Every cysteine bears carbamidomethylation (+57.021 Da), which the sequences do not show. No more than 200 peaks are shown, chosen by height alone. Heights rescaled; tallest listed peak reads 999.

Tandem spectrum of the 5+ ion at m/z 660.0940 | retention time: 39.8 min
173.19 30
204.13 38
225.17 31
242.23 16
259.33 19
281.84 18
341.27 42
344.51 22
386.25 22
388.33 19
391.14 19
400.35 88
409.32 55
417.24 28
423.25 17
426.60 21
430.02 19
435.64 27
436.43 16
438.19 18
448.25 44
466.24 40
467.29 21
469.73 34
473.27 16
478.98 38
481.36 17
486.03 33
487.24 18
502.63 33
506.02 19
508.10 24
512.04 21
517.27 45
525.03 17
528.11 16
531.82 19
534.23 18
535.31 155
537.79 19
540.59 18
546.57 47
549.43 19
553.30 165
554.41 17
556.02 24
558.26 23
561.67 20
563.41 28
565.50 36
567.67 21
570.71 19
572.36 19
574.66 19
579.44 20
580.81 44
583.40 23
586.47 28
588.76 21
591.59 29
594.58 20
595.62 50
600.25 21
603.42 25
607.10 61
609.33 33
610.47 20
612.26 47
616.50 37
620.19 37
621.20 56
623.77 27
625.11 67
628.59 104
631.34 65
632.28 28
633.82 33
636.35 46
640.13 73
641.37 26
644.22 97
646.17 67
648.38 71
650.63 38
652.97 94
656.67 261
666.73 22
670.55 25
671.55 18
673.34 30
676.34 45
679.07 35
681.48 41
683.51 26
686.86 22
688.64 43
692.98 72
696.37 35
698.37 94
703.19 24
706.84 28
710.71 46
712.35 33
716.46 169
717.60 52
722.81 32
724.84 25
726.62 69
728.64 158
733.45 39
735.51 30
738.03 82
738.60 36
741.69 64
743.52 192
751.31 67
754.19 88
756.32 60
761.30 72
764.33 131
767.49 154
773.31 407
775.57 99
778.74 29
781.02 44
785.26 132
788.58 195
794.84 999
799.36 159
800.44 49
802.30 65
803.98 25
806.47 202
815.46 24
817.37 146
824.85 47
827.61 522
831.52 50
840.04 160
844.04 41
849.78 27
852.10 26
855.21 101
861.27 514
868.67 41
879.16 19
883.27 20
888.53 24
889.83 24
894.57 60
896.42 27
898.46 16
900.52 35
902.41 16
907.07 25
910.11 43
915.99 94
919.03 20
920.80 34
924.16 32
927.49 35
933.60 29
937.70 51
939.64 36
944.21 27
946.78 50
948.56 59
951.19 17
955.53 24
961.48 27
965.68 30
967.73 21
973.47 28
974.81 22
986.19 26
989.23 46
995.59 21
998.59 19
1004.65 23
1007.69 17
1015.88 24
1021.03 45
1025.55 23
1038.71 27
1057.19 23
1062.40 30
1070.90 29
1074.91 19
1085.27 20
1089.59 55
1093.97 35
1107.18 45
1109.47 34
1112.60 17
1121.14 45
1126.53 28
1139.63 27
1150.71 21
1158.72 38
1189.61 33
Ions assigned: 204.13 = y2 | 225.17 = b2 | 341.27 = y3 | 466.24 = b5 | 535.31 = b6-H2O | 553.30 = b6 | 554.41 = b6 isotope | 656.67 = prec-H2O^5 | 698.37 = b7-H2O | 716.46 = b7 | 717.60 = b7 isotope | 728.64 = y11++ | 775.57 = y18+++ | 794.84 = y19+++ | 799.36 = b8-H2O | 800.44 = b8-H2O isotope | 817.37 = b8 | 827.61 = y20+++ | 861.27 = y21+++ | 973.47 = b10 | 995.59 = y8
Candidate: HSGPSSYTVGTM(+15.99)SDRFDCHYCRQPLHGK - 0.99
Modified residues: oxidation on M12 | Formula: C138H206N44O45S3 | Calculated mass: 3295.4346 Da | Mass error: -0.3 ppm | Backbone bonds with an ion: 11 of 27 | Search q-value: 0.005 | Protein match: Four and a half LIM domains protein 1 (FHL1, A0A6J0V5X6) | Location: 6-33 | Measured neutral mass: 3295.434 Da

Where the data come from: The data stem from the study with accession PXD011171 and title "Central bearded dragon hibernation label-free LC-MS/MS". The sample originates from Pogona vitticeps. Enzymatic digestion was performed using trypsin. Acquired on Orbitrap Fusion Lumos. Fragments were measured at unit resolution, so match them within 0.5 m/z.